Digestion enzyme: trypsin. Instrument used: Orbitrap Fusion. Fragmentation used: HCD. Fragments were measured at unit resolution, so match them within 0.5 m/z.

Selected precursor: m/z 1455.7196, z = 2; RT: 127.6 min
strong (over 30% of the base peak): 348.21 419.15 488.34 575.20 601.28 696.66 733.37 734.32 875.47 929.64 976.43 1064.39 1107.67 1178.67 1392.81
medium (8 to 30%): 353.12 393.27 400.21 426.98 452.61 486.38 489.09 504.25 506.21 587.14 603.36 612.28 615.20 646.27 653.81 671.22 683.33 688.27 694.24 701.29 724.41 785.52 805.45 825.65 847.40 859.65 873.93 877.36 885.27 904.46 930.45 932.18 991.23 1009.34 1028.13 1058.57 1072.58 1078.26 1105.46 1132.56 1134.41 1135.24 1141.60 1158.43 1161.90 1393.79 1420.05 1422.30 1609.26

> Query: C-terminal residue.
Residue: lysine (K).

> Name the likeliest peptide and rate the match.
[Gln->pyro-Glu]-QVHASINPVETLFVVDAMTGQDAANTAK
Confidence: 0.99
Lower-ranked matches: none close

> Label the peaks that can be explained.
[(348.21, "b3"), (419.15, "b4"), (486.38, "y5-H2O"), (488.34, "b5-H2O"), (489.09, "b5-NH3"), (504.25, "y5"), (506.21, "b5"), (575.20, "y6"), (601.28, "b6-H2O"), (696.66, "y14++"), (733.37, "b7"), (734.32, "b7 13C"), (875.47, "y9"), (929.64, "b9"), (930.45, "b9 13C"), (976.43, "y10"), (1058.57, "b10"), (1107.67, "y11"), (1141.60, "b11-H2O"), (1178.67, "y12"), (1392.81, "y14"), (1393.79, "y14 13C")]

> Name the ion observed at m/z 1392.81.
At m/z 1392.81 the ion is y14, which denotes the last 14 residues (VDAMTGQDAANTAK), charge 1+.

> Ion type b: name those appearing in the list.
b3, b4, b5, b7, b9 and b10.

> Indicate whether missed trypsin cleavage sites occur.
None were missed.

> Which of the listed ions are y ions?
y5, y6, y9, y10, y11, y12 and y14.